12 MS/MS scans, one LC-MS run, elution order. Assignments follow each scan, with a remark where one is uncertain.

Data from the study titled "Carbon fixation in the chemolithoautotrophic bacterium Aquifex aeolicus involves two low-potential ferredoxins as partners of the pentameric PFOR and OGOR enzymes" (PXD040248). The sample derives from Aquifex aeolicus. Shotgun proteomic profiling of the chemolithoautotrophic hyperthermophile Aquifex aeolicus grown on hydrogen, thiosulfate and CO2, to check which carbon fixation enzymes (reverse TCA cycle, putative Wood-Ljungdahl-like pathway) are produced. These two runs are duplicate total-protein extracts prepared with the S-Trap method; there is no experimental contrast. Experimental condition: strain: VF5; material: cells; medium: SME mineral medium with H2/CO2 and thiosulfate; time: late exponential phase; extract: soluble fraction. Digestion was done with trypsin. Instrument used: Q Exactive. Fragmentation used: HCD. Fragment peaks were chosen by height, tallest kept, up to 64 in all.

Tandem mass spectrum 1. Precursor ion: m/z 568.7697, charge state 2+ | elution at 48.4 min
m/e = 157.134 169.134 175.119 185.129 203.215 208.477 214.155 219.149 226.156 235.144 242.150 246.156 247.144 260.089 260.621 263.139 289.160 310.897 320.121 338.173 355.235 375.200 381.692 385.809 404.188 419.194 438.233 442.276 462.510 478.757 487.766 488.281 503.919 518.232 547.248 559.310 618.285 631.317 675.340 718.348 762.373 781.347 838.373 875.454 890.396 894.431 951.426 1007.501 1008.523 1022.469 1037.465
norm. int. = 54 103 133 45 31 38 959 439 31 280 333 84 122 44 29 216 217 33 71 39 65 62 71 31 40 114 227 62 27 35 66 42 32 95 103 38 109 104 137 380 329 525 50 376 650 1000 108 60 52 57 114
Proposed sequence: VFD(cam)SLNDNR 0.90
PTMs: carbamidomethylation on D3; Intensity explained: 28%; Order not shown by the fragments: none
Annotated peaks:
175.119: y1
219.149: a2
247.144: b2
289.160: y2
404.188: y3
419.194: b3
518.232: y4
631.317: y5
718.348: y6
890.396: y7
1037.465: y8

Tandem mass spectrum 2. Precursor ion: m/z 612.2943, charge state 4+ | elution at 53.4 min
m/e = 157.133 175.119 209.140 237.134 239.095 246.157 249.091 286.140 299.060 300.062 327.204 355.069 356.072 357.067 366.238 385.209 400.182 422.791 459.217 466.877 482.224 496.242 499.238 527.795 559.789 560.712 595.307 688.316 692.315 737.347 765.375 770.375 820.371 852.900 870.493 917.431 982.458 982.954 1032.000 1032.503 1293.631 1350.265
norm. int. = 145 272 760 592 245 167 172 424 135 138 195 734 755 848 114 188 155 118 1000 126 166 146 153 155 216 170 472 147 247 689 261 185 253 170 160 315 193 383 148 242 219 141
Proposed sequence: HVFVC(cam)VQDRPPGHPQGSC(pam)AQR 0.35
Annotated peaks:
175.119: y1
209.140: a2
237.134: b2
459.217: y8^2+
688.316: y18^3+
692.315: y6
737.347: y19^3+
765.375: b13^2+
770.375: y20^3+
820.371: y7
852.900: y15^2+
917.431: y8
982.458: y17^2+
982.954: y17^2+ isotope
1032.000: y18^2+
1032.503: y18^2+ isotope

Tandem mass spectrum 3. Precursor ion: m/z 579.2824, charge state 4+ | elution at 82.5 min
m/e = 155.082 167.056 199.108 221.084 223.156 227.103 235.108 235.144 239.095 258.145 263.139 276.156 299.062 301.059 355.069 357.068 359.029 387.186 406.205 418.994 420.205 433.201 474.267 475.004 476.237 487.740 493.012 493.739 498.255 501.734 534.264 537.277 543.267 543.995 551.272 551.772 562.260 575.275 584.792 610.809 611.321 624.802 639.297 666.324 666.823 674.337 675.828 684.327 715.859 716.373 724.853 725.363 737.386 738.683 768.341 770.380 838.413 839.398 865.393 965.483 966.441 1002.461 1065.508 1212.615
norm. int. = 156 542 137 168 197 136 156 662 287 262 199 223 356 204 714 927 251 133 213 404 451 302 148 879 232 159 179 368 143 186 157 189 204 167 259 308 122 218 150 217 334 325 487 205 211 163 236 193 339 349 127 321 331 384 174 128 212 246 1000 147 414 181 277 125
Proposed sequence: VYSSLREEHFVTPEYAEEK with an M+1 precursor 0.99
PTMs: none; Intensity explained: 37%; Order not shown by the fragments: S3-H9, A16-E17, E18-K19
Annotated peaks:
235.144: a2
258.145: y2-H2O
263.139: b2
276.156: y2
387.186: y3-H2O
433.201: y7^2+
476.237: y4
551.272: b9^2+
551.772: b9^2+ isotope
624.802: b10^2+
639.297: y5
666.324: y11-H2O^2+
666.823: y11-H2O^2+ isotope
674.337: b11^2+
684.327: y17^3+
715.859: b12-H2O^2+
738.683: y18^3+
768.341: y6
865.393: y7
966.441: y8
1065.508: y9

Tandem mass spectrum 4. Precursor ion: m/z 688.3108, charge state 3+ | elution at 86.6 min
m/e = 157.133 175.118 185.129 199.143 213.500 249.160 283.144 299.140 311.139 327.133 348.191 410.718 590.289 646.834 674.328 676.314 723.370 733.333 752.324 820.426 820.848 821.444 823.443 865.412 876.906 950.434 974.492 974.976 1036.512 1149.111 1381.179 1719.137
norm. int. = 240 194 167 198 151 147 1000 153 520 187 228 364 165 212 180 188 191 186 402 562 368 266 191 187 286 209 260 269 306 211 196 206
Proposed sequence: YFIC(cam)NADE(me)SEPGTFKDR 0.25
Annotated peaks:
175.118: y1
283.144: a2
311.139: b2
410.718: y7^2+
590.289: y10^2+
723.370: y6
820.426: y7
876.906: y15^2+
950.434: y16^2+
1036.512: y9

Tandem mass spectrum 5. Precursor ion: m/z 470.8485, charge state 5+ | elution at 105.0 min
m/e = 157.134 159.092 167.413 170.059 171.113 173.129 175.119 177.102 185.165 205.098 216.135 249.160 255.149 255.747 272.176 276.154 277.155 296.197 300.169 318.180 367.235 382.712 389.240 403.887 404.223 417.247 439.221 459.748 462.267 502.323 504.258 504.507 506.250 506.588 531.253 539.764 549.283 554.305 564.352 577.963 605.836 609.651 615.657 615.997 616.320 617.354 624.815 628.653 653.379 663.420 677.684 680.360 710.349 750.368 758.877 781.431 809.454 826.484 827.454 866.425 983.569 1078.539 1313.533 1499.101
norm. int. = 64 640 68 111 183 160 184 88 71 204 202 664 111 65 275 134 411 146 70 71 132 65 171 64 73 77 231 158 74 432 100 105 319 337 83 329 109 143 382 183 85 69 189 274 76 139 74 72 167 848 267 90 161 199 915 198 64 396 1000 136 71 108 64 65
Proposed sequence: FGIWLSKPGNGIC(cam)HQVHLER with an M+2 precursor 0.99
PTMs: carbamidomethylation on C13; Intensity explained: 42%; Order not shown by the fragments: F1-G2, S6-K7, G9-N10, G11-I12, L18-E19
Annotated peaks:
159.092: imm. W
175.119: y1
177.102: a2
205.098: b2
300.169: b3-H2O
318.180: b3
382.712: y6-NH3^2+
417.247: y3
459.748: y7^2+
504.258: b4
506.250: y13^3+
506.588: y13^3+ isotope
531.253: y8-NH3^2+
539.764: y8^2+
554.305: y4
577.963: y15^3+
615.657: y16^3+
615.997: y16^3+ isotope
624.815: y10^2+
653.379: y5
677.684: y17^3+
710.349: y12^2+
750.368: y13-NH3^2+
758.877: y13^2+
781.431: y6

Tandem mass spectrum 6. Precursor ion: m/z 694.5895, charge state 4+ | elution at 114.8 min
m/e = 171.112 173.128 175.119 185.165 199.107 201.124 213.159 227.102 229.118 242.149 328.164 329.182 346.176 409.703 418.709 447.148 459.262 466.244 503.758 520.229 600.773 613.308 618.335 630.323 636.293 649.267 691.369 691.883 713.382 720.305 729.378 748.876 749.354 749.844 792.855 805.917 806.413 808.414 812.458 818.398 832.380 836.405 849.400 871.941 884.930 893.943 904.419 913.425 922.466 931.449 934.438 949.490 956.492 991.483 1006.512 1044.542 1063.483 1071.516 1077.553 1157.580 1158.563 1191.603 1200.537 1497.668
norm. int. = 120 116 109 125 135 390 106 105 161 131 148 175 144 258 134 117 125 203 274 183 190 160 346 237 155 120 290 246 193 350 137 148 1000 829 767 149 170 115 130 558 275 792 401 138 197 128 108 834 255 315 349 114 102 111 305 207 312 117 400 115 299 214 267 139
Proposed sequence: RFVTGGMSLGALSPEAHETIAEAC(cam)NR with an M+1 precursor 0.99
PTMs: carbamidomethylation on C24; Intensity explained: 57%; Order not shown by the fragments: R1-G6, M7-S8, P14-E15, T19-I20, A23-N25
Annotated peaks:
171.112: internal LG
173.128: internal VT-CO
175.119: y1
199.107: internal PE-CO
201.124: internal VT
227.102: internal PE
242.149: internal LGA
329.182: internal SLGA
409.703: b8-H2O^2+
418.709: b8^2+
466.244: b9-H2O^2+
503.758: b10^2+
520.229: y4
600.773: y10^2+
618.335: b6
630.323: b13-H2O^2+
636.293: y11^2+
649.267: y5
720.305: y6
792.855: y14^2+
808.414: a8
818.398: b8-H2O
836.405: b8
849.400: y15^2+
904.419: y17-H2O^2+
913.425: y17^2+
934.438: y8
949.490: b9
1006.512: b10
1063.483: y9
1077.553: b11
1200.537: y10
1497.668: y13

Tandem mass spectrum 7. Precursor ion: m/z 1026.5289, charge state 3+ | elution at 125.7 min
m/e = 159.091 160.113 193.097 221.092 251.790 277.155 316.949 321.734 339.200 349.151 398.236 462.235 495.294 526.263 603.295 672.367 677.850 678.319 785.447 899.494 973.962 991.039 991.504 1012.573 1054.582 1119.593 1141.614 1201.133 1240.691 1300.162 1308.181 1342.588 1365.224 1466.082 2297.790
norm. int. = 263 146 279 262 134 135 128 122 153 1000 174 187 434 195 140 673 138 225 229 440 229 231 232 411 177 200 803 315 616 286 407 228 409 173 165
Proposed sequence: GYQISQYEKPLATN(deam)GWVELNLPNGEKK 0.55; GYQISQYEKPLATNGWVELNLPNGEKK with an M+1 precursor 0.35
The 1 Da shift has two readings: isotope or deamidation.
Annotated peaks for the first candidate:
159.091: imm. W
193.097: a2
221.092: b2
349.151: b3
462.235: b4
526.263: internal PNGEK
672.367: y6
785.447: y7
899.494: y8
1012.573: y9
1119.593: y20^2+
1141.614: y10
1201.133: y21^2+
1240.691: y11
1365.224: y24^2+

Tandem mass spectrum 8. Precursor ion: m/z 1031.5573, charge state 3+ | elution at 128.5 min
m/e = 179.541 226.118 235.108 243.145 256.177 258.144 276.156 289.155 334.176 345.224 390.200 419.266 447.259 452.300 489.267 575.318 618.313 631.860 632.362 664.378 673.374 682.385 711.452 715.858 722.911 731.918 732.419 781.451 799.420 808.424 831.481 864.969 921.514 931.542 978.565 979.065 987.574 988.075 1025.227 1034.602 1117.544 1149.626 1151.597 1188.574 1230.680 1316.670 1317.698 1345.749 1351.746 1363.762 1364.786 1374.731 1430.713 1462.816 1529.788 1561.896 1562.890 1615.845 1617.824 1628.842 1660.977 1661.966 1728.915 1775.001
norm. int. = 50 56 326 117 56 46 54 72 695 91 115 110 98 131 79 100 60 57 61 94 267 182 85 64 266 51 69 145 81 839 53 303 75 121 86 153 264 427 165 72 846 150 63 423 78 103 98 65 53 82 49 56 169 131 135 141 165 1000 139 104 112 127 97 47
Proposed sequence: RVPVPDGSLIDLTVVVNKAPSSVEEVNEK with an M+2 precursor 0.90
PTMs: none; Intensity explained: 65%; Order not shown by the fragments: R1-V2, P3-V4, P5-D6, G7-S8, P20-E24, E28-K29
Annotated peaks:
243.145: internal NK
256.177: b2
258.144: y2-H2O
276.156: y2
390.200: y3
452.300: b4
489.267: y4
575.318: b11^2+
618.313: y5
631.860: b12^2+
632.362: b12^2+ isotope
664.378: b6
673.374: b13-H2O^2+
682.385: b13^2+
715.858: y13^2+
722.911: b14-H2O^2+
731.918: b14^2+
732.419: b14^2+ isotope
781.451: b15^2+
808.424: b8
921.514: b9
978.565: b19-H2O^2+
979.065: b19-NH3^2+
987.574: b19^2+
988.075: b19^2+ isotope
1025.227: prec-NH3^3+
1034.602: b10
1117.544: y10
1149.626: b11
1188.574: y11
1316.670: y12
1345.749: b13-H2O
1363.762: b13
1430.713: y13
1462.816: b14
1529.788: y14
1561.896: b15
1562.890: b15 isotope
1628.842: y15
1660.977: b16
1661.966: b16 isotope
1775.001: b17

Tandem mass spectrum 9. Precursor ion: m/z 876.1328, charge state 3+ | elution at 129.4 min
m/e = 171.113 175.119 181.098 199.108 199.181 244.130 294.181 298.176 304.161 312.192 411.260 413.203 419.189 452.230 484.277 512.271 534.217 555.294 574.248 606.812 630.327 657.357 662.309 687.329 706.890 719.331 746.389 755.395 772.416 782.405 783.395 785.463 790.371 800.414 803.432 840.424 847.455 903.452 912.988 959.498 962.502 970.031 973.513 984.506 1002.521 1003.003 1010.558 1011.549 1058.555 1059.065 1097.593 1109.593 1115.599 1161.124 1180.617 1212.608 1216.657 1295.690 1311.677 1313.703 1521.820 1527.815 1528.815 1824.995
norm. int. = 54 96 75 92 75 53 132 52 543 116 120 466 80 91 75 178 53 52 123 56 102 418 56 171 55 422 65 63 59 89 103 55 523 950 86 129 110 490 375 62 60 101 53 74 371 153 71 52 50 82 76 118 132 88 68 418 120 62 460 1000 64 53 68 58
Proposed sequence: KDNTDLLPSIDVPTLVIAGKDDER with an M+2 precursor 0.99
PTMs: none; Intensity explained: 85%; Order not shown by the fragments: K1-D2, N3-D5, P8-S9
Annotated peaks:
171.113: internal PT-CO
175.119: y1
181.098: internal PT-H2O
199.108: internal PT
244.130: b2
294.181: internal PTL-H2O
298.176: internal LPS
304.161: y2
312.192: internal PTL
411.260: internal LLPS
413.203: internal PSID
419.189: y3
452.230: y8^2+
512.271: internal PSIDV
534.217: y4
574.248: b5
606.812: b11^2+
657.357: y12^2+
662.309: y5
687.329: b6
706.890: y13^2+
719.331: y6
746.389: b14-H2O^2+
755.395: b14^2+
772.416: a7
782.405: b7-H2O
783.395: b7-NH3
790.371: y7
800.414: b7
803.432: b15-NH3^2+
903.452: y8
912.988: y17^2+
984.506: b9
1002.521: y9
1097.593: b10
1115.599: y10
1161.124: b22^2+
1212.608: b11
1216.657: y11
1295.690: y12-H2O
1311.677: b12
1313.703: y12
1527.815: y14
1528.815: y14 isotope

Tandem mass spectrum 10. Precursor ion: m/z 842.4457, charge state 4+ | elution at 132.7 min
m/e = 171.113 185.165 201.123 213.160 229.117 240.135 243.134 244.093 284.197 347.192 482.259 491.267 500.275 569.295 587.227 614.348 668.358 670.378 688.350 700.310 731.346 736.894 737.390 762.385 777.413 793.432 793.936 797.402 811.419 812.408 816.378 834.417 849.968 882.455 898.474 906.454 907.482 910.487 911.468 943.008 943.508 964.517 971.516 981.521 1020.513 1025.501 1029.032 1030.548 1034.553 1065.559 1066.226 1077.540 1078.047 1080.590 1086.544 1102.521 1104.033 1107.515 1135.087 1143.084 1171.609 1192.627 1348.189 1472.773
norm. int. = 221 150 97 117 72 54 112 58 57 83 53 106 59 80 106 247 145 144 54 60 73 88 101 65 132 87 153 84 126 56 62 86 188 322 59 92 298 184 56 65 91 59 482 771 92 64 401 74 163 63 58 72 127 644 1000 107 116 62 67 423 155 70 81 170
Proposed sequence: AVIEKEPDVVIDDGADLISTLHKEYPGLAEK with an M+2 precursor 0.99
PTMs: none; Intensity explained: 82%; Order not shown by the fragments: A1-V2, E4-E6, P7-D8, S19-L21, P26-L28, E30-K31
Annotated peaks:
171.113: b2
185.165: internal VI-CO
201.123: internal IS
213.160: internal VI
229.117: internal ID
243.134: internal IE
244.093: internal DGA
284.197: b3
347.192: y3
482.259: b9-H2O^2+
491.267: b9^2+
500.275: y5-NH3
614.348: y6
670.378: b6
736.894: y13^2+
737.390: y13^2+ isotope
762.385: y21^3+
777.413: y7
793.432: y14^2+
793.936: y14^2+ isotope
849.968: y15^2+
882.455: b8
898.474: y16-H2O^2+
906.454: y8
907.482: y16^2+
943.008: y17^2+
943.508: y17^2+ isotope
971.516: y18^2+
981.521: b9
1020.513: y19-NH3^2+
1029.032: y19^2+
1030.548: b29^3+
1034.553: y9
1065.559: y29^3+
1077.540: y20-H2O^2+
1078.047: y20-H2O^2+ isotope
1080.590: b10
1086.544: y20^2+
1143.084: y21^2+
1171.609: y10
1192.627: y22^2+
1348.189: y25^2+
1472.773: y13

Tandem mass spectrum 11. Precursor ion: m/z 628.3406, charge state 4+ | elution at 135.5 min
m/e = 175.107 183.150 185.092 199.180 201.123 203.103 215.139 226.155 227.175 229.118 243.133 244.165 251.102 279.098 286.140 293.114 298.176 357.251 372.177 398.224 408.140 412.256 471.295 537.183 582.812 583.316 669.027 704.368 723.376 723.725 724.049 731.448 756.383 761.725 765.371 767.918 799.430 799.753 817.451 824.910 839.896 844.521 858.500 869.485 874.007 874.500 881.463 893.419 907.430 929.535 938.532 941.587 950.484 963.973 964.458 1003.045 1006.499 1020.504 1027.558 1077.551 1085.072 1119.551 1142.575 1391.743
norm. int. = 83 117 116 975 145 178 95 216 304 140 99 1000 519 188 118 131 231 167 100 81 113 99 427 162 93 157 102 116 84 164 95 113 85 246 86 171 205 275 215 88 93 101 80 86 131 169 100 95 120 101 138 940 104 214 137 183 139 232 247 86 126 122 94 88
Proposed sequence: ILDYEEIVKELHSADFHLLPK with an M+1 precursor 0.99
PTMs: none; Intensity explained: 46%; Order not shown by the fragments: K9-L11, S13-A14, D15-H17, P20-K21
Annotated peaks:
199.180: a2
226.155: y2-H2O
227.175: b2
244.165: y2
357.251: y3
372.177: internal EEI
408.140: internal DYE
537.183: internal DYEE
582.812: y10^2+
583.316: y10^2+ isotope
669.027: y17^3+
723.376: y18^3+
761.725: y19^3+
767.918: y13^2+
799.430: y20^3+
817.451: y14^2+
869.485: y7
874.007: y15^2+
874.500: y15^2+ isotope
938.532: y16^2+
1003.045: y17^2+
1020.504: b17^2+
1027.558: y9

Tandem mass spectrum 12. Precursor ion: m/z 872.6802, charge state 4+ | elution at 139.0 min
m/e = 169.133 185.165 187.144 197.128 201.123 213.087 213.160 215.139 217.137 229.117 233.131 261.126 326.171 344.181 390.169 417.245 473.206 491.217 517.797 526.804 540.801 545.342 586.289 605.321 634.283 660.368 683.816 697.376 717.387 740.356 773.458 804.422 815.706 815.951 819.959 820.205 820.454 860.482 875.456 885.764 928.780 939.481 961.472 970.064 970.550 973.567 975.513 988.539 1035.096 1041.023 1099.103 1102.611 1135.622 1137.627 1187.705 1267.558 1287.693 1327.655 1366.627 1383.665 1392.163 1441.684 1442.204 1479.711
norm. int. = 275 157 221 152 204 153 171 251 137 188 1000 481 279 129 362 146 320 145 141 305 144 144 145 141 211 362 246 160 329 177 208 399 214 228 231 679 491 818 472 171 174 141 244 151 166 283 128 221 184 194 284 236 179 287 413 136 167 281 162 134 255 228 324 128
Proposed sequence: M(ox)IETIVETDDELMEKYLEGQEISIDELRK with an M+2 precursor 0.99
PTMs: oxidation on M1; Intensity explained: 40%; Order not shown by the fragments: M1-I2, T8-L12, E14-E18, G19-Q20, E26-K29
Annotated peaks:
197.128: b2-CH4SO
233.131: a2
261.126: b2
326.171: b3-CH4SO
344.181: internal IET
390.169: b3
473.206: b4-H2O
491.217: b4
545.342: y4
586.289: b5-H2O
660.368: y5
773.458: y6
860.482: y7
961.472: y24^3+
973.567: y8
975.513: y16^2+
1041.023: y17^2+
1102.611: y9
1287.693: y11
1327.655: y22^2+
1383.665: y23-NH3^2+
1392.163: y23^2+